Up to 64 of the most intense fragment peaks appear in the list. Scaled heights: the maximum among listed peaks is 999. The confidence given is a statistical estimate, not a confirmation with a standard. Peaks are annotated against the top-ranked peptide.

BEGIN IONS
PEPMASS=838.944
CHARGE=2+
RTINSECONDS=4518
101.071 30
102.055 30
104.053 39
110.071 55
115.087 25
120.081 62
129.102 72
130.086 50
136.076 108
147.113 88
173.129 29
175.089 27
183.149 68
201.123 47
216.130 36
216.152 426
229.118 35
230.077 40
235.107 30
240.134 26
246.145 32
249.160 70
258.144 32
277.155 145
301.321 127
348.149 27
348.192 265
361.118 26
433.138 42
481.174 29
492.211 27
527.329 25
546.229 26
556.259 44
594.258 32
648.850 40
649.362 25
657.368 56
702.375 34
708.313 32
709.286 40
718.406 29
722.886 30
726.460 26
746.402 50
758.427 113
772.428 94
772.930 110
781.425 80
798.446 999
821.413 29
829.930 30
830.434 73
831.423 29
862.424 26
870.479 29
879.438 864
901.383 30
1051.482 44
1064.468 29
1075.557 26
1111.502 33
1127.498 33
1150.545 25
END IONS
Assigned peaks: 879.438 [y7]; 1051.482 [y9]; 1150.545 [y10]; 258.144 [b3]; 527.329 [b5]; 798.446 [b8]; 657.368 [b12++]; 722.886 [b13++]; 772.428 [b14++]; 862.424 [y7-NH3]; 240.134 [b3-H2O]; 781.425 [b8-NH3]; 648.850 [b12-NH3++]; 829.930 [precursor-H2O++]; 830.434 [precursor-NH3++]; 173.129 [int(SL-CO)]; 201.123 [int(SL)]; 746.402 [int(PVYRMV)]; 104.053 [immonium M]; 136.076 [immonium Y]; 772.930 [b14++ 13C]
Candidate sequences:
1) LGSLRVGDPVYRMVD 0.99
Modifications: none
Molecular formula: C73H121N21O22S
Calculated monoisotopic mass: 1675.8716 Da
Explained intensity: 53%
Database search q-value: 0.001
Protein: Mitochondrial amidoxime reducing component 2 (Mtarc2, Q922Q1)
Protein positions: 324-338
Species: Mus musculus
Precursor neutral mass: 1675.873 Da

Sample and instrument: Organism: Mus musculus. The sample: strain: C57BL/10J; extract: SDS lysate, MED FASP LysC and trypsin digest. The proteins had been digested by trypsin. The mass spectrometer used was Q Exactive HF, with HCD as the fragmentation method.